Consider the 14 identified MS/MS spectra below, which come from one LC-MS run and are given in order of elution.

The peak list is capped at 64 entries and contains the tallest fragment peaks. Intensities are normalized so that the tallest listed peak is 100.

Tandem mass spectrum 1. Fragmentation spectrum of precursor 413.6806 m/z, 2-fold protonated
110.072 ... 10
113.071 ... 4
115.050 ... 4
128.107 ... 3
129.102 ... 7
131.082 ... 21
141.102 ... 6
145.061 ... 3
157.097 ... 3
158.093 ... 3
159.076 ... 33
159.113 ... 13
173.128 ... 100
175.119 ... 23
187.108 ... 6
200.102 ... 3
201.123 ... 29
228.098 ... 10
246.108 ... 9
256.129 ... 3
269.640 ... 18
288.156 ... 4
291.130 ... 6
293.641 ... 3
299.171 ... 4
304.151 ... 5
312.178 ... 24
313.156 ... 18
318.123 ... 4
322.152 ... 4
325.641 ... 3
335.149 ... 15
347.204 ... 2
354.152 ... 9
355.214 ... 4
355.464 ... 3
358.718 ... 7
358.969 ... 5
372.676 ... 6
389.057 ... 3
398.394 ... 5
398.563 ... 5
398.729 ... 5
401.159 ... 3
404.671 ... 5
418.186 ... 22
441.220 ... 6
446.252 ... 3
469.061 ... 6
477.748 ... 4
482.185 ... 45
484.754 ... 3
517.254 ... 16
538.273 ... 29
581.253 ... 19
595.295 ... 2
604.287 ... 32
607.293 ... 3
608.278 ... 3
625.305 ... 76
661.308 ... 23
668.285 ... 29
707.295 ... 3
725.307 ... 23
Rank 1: TGSVM[Oxidation]C[Carbamidomethyl]R (confident, 99%)
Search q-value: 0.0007
Peaks accounted for:
131.082  a2
158.093  y1-NH3
159.076  b2
175.119  y1
228.098  b3-H2O
246.108  b3
291.130  y4++
318.123  y2-NH3
325.641  y5-H2O++
335.149  y2
354.152  y6-H2O++
404.671  precursor-H2O++
418.186  y3-CH4SO
482.185  y3
517.254  y4-CH4SO
581.253  y4
604.287  y5-CH4SO
661.308  y6-CH4SO
668.285  y5
707.295  y6-H2O
725.307  y6

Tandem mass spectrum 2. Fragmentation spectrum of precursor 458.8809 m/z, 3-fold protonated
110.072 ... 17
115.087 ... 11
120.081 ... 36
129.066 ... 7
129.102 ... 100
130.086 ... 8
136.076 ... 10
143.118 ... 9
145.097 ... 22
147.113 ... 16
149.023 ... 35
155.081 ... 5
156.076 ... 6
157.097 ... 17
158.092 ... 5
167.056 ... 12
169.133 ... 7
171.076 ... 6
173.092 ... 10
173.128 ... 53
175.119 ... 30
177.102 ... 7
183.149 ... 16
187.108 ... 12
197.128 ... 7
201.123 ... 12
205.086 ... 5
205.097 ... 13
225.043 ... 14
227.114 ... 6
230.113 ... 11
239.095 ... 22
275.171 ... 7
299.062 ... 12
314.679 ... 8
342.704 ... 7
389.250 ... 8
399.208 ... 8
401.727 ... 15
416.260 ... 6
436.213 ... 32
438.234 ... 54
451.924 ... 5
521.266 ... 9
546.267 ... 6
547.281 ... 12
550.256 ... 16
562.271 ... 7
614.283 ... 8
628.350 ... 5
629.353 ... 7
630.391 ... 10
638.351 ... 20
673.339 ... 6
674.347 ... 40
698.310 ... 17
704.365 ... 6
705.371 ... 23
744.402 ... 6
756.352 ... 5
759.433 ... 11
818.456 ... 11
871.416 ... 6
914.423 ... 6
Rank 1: FGAGGAGTGHYHSR (confident, 99%)
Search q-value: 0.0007
Peaks accounted for:
110.072  Imm-H
120.081  Imm-F
136.076  Imm-Y
158.092  y1-NH3
175.119  y1
177.102  a2
205.097  b2
399.208  y3
550.256  y11++
562.271  y4
614.283  y13++
756.352  y6
914.423  y8

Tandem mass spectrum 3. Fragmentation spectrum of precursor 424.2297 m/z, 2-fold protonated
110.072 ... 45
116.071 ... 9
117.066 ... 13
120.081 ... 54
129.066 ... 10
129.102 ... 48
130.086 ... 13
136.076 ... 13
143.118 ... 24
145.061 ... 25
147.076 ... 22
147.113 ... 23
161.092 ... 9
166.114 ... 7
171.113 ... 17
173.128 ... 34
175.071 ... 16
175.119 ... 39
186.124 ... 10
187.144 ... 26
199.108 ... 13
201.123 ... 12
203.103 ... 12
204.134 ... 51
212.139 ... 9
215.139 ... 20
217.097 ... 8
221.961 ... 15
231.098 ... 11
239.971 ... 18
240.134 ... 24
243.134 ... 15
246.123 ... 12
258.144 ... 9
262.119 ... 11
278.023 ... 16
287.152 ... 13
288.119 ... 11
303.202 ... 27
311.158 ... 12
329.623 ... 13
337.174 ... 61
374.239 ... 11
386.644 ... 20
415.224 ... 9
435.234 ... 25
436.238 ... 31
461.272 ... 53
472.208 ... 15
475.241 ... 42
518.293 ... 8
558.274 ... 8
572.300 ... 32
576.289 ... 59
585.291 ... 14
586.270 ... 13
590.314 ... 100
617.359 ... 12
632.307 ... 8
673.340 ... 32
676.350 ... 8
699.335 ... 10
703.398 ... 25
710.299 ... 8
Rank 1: GSIESAVGK (confident, 99%)
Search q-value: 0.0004
Peaks accounted for:
117.066  a2
129.102  y1-H2O
130.086  y1-NH3
145.061  b2
147.113  y1
186.124  y2-H2O
204.134  y2
240.134  b3-H2O
258.144  b3
288.119  ESA internal
303.202  y3
374.239  y4
415.224  precursor-H2O++
461.272  y5
572.300  y6-H2O
590.314  y6
703.398  y7

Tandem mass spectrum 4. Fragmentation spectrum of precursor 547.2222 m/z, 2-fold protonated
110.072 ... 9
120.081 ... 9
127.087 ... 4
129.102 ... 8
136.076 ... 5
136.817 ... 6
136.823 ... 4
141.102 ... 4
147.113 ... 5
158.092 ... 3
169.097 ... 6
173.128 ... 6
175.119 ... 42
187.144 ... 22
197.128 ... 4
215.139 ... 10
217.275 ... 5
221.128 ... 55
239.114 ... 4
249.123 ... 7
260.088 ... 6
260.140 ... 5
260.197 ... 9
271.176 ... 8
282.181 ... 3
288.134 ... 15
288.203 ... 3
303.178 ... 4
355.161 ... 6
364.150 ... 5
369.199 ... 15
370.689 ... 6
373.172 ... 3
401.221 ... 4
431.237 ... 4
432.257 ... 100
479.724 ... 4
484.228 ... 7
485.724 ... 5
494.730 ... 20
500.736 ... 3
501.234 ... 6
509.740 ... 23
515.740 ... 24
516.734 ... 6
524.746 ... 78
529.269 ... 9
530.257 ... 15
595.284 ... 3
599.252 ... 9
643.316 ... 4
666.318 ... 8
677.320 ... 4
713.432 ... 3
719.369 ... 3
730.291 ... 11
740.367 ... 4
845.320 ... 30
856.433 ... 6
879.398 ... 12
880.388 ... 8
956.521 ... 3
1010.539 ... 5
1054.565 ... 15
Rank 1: TFDMDDGHR (confident, 99%)
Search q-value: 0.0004
Peaks accounted for:
110.072  Imm-H
120.081  Imm-F
158.092  y1-NH3
175.119  y1
221.128  a2
249.123  b2
364.150  b3
369.199  y3
484.228  y4
599.252  y5
730.291  y6
845.320  y7

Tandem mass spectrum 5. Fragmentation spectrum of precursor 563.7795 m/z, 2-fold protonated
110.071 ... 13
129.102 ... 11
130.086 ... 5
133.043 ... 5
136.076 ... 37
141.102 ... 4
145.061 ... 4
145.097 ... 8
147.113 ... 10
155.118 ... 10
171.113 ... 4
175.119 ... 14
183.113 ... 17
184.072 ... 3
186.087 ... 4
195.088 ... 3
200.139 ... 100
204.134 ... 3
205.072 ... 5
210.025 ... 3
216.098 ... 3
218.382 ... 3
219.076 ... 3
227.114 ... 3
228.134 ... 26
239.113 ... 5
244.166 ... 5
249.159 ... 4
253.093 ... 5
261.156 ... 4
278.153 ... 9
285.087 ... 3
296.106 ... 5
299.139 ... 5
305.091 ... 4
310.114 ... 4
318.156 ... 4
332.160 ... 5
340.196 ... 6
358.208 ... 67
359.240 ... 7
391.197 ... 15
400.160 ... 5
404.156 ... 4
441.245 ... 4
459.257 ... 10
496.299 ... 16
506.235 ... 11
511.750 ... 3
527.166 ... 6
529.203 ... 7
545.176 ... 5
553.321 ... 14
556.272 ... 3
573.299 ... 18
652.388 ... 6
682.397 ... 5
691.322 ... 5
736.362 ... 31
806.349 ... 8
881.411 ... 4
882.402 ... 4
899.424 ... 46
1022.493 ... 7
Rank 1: NLYYNTPGGK (confident, 99%)
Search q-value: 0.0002
Peaks accounted for:
129.102  y1-H2O
130.086  y1-NH3
136.076  Imm-Y
147.113  y1
200.139  a2
204.134  y2
216.098  NT internal
228.134  b2
261.156  y3
340.196  y4-H2O
358.208  y4
391.197  b3
441.245  y5-H2O
459.257  y5
556.272  y6-NH3
573.299  y6
736.362  y7
881.411  y8-H2O
882.402  y8-NH3
899.424  y8

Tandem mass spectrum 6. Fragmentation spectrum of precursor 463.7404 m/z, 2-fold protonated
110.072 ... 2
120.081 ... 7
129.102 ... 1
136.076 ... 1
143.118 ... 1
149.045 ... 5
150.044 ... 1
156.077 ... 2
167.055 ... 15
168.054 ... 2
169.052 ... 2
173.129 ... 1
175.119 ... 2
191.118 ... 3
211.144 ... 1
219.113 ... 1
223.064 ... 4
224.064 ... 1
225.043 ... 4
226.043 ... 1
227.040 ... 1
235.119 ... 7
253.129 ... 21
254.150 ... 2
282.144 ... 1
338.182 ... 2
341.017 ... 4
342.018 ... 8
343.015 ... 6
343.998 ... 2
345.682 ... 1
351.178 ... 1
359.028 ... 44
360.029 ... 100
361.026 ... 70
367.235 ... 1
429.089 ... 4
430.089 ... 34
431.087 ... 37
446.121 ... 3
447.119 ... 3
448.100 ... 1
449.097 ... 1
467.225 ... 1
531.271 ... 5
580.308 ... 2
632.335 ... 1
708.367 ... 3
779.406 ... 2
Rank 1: FAQLEYR (fairly confident, 90%)
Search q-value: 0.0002
Peaks accounted for:
120.081  Imm-F
136.076  Imm-Y
175.119  y1
191.118  a2
219.113  b2
282.144  y4-NH3++
338.182  y2
345.682  y5-H2O++
467.225  y3
580.308  y4
708.367  y5
779.406  y6

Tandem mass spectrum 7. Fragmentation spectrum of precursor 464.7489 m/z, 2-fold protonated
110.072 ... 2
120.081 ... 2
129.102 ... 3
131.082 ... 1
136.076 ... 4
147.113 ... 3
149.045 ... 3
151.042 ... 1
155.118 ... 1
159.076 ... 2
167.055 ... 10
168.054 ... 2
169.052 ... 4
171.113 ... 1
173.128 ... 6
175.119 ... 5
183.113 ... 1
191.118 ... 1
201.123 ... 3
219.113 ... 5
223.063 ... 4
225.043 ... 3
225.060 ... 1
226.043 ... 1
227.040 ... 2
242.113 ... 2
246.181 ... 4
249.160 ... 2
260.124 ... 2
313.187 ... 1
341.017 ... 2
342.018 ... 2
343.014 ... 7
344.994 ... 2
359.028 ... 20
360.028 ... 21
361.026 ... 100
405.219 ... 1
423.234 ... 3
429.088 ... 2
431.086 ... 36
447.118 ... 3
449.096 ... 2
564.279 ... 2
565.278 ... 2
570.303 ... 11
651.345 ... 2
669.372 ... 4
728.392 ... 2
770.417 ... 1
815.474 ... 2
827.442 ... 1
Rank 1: TGTVFFTR (fairly confident, 90%)
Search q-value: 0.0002
Peaks accounted for:
120.081  Imm-F
131.082  a2
159.076  b2
175.119  y1
242.113  b3-H2O
260.124  b3
423.234  y3
570.303  y4
669.372  y5
770.417  y6
827.442  y7

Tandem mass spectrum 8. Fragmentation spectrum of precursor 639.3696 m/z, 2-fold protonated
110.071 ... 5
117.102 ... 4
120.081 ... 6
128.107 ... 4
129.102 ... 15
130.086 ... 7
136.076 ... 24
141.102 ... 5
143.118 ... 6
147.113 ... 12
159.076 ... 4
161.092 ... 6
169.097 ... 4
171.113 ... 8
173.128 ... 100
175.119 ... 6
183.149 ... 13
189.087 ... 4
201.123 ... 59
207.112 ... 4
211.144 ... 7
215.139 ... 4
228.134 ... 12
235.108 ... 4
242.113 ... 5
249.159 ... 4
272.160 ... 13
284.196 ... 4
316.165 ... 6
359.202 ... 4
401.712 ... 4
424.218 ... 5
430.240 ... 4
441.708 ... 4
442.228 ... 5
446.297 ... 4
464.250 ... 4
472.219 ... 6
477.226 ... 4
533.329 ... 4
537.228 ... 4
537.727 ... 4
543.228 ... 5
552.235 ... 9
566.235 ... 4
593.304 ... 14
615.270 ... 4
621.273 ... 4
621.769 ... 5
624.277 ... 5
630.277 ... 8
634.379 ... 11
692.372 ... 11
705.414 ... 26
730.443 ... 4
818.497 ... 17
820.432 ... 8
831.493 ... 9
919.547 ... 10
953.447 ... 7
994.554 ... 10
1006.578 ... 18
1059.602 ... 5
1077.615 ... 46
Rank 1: TVASTIATSSLVK (confident, 99%)
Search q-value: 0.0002
Peaks accounted for:
129.102  y1-H2O
130.086  y1-NH3
143.118  VA-CO internal
147.113  y1
159.076  AS internal
161.092  ST-CO internal
171.113  VA internal
173.128  a2
189.087  ST internal
201.123  b2
215.139  TI internal
272.160  b3
442.228  b5-H2O
446.297  y4
533.329  y5
634.379  y6
705.414  y7
818.497  y8
919.547  y9
1006.578  y10
1059.602  y11-H2O
1077.615  y11

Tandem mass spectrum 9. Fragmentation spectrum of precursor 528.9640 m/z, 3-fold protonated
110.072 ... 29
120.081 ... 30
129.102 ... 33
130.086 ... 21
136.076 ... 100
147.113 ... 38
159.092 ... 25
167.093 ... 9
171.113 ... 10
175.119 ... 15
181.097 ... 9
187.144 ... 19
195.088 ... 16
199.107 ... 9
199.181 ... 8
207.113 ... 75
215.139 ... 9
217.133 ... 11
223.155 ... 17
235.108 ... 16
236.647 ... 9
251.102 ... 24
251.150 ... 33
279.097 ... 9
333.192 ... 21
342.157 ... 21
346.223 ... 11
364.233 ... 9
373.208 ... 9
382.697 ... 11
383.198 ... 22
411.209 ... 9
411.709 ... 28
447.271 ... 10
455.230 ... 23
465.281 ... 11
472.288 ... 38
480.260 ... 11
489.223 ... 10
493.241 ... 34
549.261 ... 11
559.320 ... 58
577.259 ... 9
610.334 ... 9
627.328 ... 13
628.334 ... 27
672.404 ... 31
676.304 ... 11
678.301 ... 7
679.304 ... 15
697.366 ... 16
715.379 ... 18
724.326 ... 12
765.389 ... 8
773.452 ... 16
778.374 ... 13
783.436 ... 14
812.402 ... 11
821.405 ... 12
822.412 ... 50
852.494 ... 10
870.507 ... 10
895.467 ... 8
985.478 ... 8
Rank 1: HLITYSPTISPSLR (confident, 99%)
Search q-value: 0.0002
Peaks accounted for:
110.072  Imm-H
136.076  Imm-Y
175.119  y1
223.155  a2
236.647  y4++
251.150  b2
346.223  b3-H2O
364.233  b3
447.271  b4-H2O
465.281  b4
472.288  y4
559.320  y5
610.334  b5-H2O
672.404  y6
697.366  b6-H2O
715.379  b6
773.452  y7
852.494  y8-H2O
870.507  y8
895.467  b8-H2O

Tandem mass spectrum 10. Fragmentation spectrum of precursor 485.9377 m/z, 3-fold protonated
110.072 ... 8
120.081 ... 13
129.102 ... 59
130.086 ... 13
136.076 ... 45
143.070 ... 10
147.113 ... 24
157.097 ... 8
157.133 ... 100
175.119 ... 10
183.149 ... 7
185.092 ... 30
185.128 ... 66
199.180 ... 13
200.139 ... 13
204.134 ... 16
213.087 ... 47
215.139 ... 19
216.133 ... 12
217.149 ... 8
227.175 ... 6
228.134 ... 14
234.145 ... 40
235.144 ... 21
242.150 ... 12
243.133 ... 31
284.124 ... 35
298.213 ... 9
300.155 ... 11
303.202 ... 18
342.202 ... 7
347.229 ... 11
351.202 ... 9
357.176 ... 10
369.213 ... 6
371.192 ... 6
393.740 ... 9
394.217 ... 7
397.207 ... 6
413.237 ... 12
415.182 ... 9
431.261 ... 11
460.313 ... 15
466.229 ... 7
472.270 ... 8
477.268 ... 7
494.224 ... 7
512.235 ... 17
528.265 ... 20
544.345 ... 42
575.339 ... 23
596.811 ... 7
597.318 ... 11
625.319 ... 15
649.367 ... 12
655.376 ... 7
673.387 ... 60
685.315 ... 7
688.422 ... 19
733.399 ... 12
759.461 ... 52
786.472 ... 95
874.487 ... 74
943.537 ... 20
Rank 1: GVNLEPIGK[GG]WTK (fairly confident, 90%)
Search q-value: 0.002
Peaks accounted for:
129.102  a2
130.086  y1-NH3
147.113  y1
157.097  b2
472.270  y7++
733.399  y5
943.537  y7

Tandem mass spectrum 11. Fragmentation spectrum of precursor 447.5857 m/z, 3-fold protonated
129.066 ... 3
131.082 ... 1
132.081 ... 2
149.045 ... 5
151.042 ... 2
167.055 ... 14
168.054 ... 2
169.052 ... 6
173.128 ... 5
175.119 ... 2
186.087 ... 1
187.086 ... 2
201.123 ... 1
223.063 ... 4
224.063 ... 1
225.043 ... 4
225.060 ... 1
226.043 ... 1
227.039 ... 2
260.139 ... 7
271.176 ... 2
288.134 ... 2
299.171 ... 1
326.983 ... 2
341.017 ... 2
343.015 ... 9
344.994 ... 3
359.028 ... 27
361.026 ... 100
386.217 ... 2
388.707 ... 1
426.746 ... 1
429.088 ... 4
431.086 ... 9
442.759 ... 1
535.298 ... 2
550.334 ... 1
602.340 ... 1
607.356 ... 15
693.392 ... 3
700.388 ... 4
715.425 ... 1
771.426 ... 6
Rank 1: ASIGGAIAGAHFIR (fairly confident, 90%)
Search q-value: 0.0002
Peaks accounted for:
131.082  a2
175.119  y1
271.176  y2-NH3
386.217  y7++
442.759  y8++
535.298  y11++
700.388  y6
771.426  y7

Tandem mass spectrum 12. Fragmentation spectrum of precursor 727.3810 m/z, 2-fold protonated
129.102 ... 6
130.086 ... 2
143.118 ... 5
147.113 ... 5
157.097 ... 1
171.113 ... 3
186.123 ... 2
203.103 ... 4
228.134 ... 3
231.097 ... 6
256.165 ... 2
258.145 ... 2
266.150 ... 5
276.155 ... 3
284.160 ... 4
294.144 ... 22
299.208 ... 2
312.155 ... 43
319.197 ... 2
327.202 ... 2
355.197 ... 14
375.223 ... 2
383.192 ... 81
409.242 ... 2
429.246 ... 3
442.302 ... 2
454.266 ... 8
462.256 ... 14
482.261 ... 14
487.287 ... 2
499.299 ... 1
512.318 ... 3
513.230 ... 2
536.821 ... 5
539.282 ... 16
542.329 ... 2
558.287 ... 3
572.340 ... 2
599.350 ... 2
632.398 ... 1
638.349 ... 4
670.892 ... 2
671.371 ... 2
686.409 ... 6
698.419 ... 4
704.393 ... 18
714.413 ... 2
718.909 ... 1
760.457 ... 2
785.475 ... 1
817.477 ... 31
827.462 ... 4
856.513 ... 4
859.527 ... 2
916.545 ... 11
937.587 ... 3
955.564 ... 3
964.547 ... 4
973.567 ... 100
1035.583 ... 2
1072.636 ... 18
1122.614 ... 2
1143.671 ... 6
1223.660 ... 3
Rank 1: TETSAGFQSLLTAK (fairly confident, 90%)
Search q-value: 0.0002
Peaks accounted for:
129.102  y1-H2O
130.086  y1-NH3
147.113  y1
203.103  a2
231.097  b2
319.197  y3
454.266  y8++
632.398  y6
760.457  y7
964.547  y9
1035.583  y10
1122.614  y11
1223.660  y12

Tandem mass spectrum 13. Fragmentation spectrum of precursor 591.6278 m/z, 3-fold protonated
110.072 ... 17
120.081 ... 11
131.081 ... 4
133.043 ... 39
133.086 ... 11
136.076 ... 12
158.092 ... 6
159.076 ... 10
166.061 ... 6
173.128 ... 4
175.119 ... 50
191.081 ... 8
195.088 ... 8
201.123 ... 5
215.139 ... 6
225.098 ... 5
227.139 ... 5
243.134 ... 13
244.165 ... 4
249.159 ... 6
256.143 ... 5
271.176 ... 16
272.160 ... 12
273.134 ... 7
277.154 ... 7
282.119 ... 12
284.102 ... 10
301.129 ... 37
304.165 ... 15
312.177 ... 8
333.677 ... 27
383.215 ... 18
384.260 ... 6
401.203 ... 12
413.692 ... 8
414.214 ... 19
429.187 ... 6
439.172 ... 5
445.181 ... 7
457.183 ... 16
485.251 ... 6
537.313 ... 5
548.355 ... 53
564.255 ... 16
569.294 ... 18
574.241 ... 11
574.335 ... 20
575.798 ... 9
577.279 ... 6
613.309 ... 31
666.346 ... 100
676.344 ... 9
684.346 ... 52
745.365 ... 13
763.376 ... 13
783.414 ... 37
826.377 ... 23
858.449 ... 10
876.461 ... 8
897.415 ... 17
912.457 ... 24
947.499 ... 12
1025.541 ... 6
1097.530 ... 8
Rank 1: YHLYVSLAC[Carbamidomethyl]PWAHR (confident, 99%)
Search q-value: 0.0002
Peaks accounted for:
110.072  Imm-H
133.043  Imm-C(cam)
136.076  Imm-Y
158.092  y1-NH3
173.128  SL-CO internal
175.119  y1
201.123  SL internal
249.159  LY-CO internal
273.134  a2
277.154  LY internal
301.129  b2
312.177  y2
333.677  y5++
383.215  y3
413.692  y6++
414.214  b3
569.294  y4
577.279  b4
666.346  y5
676.344  b5
745.365  b6-H2O
763.376  b6
826.377  y6
858.449  b7-H2O
876.461  b7
897.415  y7
947.499  b8
1097.530  y9
Likely co-fragmented peptide: SALEVAGAYFR/2 at m/z 592.31, with b2 159.076, b3 272.160, b4 401.203, y3 485.251, y5 613.309, y6 684.346, y7 783.414, y8 912.457, y9 1025.541

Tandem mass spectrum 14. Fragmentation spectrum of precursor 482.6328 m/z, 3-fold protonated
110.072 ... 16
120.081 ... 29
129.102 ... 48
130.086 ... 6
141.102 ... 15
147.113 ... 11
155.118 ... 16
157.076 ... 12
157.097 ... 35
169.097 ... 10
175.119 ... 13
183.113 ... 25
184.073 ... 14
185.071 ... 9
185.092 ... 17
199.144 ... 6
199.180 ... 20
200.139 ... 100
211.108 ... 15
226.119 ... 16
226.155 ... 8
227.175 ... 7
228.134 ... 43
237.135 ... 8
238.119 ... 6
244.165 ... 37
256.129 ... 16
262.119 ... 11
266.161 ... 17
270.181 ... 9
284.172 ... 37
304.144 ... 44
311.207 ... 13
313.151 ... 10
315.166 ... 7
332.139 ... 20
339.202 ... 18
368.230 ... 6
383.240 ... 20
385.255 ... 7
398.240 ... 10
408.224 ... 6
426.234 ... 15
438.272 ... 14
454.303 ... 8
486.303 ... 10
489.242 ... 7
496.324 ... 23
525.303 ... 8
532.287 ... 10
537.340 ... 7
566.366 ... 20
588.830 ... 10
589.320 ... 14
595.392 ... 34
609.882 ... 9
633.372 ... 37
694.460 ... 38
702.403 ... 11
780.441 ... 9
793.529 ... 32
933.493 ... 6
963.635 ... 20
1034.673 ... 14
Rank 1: NLSPAGLVVVIVHK (confident, 99%)
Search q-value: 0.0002
Peaks accounted for:
110.072  Imm-H
129.102  y1-H2O
130.086  y1-NH3
147.113  y1
200.139  a2
211.108  b2-NH3
226.119  PAG internal
228.134  b2
238.119  SPA-H2O internal
256.129  SPA internal
266.161  y2-H2O
270.181  GLV internal
284.172  y2
313.151  SPAG internal
315.166  b3
339.202  PAGL internal
383.240  y3
438.272  PAGLV internal
496.324  y4
537.340  PAGLVV internal
566.366  y11++
595.392  y5
609.882  y12++
694.460  y6
793.529  y7
963.635  y9
1034.673  y10

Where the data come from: Organism of origin: Phaffia rhodozyma. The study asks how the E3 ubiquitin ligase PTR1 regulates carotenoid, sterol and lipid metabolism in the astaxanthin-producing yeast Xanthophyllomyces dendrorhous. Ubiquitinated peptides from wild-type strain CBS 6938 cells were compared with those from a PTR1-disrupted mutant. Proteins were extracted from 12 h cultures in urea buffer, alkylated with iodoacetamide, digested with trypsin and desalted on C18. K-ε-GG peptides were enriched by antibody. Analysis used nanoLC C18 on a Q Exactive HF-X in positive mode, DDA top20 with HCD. Recorded for this sample: strain: CBS 6938; genotype: wild type; material: cells; time: 12 h culture; extract: K-ε-GG ubiquitin remnant peptide enrichment. Peptides were produced with trypsin as the protease. Peptides were fragmented with HCD and the spectra were recorded on Q Exactive HF-X.